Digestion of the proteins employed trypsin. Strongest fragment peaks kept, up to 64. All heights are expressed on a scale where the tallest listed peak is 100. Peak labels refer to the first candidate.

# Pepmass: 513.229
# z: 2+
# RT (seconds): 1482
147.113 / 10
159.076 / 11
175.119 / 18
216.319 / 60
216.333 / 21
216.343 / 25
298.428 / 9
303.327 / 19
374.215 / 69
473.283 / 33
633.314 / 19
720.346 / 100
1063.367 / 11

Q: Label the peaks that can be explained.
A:
175.119 y1 +R
374.215 y4 +GAA
473.283 y5 +V
633.314 y6 +C(cam)
720.346 y7 +S
159.076 b2 +TG

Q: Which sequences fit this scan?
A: TGM(ox)SC(cam)VGAAR
Probability: 0.99
Other contenders: none close

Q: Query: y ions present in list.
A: y1, y4, y5, y6 and y7.